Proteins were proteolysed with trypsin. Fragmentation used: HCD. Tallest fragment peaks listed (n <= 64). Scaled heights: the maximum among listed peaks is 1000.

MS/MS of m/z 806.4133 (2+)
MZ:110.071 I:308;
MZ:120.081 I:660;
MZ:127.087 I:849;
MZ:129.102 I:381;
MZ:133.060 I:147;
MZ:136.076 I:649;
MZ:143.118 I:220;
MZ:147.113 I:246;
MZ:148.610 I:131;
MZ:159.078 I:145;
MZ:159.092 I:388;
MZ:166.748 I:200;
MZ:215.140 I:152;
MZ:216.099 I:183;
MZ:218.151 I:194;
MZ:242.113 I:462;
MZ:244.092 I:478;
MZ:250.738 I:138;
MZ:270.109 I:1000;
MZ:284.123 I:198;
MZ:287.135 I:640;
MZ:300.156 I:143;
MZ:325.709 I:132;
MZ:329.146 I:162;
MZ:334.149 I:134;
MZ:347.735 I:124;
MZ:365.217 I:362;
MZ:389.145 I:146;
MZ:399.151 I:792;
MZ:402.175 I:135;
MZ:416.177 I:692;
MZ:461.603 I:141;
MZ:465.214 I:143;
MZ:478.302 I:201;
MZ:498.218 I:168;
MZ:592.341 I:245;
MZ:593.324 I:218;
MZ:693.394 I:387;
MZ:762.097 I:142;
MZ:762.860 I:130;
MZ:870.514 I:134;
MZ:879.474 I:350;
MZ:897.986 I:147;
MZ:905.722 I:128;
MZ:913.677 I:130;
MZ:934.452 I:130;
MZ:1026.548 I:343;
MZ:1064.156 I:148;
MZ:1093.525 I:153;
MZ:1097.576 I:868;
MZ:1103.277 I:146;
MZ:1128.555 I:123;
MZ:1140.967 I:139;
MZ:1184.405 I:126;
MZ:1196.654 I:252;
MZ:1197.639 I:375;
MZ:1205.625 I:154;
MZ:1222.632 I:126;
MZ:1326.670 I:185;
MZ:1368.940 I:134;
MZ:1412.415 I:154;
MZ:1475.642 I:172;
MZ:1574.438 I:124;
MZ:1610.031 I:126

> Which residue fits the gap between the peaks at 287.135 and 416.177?
The match is glutamate (E): gap 129.042, residue mass 129.043.

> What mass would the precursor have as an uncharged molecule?
With 1.00728 as the proton mass, (m/z − 1.00728) × 2 = 1610.812 Da.

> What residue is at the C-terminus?
Lysine, symbol K.

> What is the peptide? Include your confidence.
* [Carbamyl]-DKEVAFWTNLFAK | 95%

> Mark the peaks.
immonium F (120.081), y1-H2O (129.102), y1 (147.113), immonium W (159.092), internal TN (216.099), y2 (218.151), b2-NH3 (270.109), b2 (287.135), internal EVA (300.156), y3 (365.217), b3-NH3 (399.151), internal WTN (402.175), b3 (416.177), y4 (478.302), b4-NH3 (498.218), y5 (592.341), y6 (693.394), y7 (879.474), y8 (1026.548), y9 (1097.576), y10 (1196.654)

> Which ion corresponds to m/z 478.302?
m/z 478.302 = y4; the last 4 residues (LFAK), charge 1+.

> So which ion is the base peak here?
The ion b2-NH3 gives the peak at m/z 270.109; it corresponds to the first 2 residues (DK), charge 1+ after loss of ammonia.

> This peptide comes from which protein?
Liver carboxylesterase 1 (CES1, P23141), residues 541 to 553.

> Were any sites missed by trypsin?
After K2; 1 in total.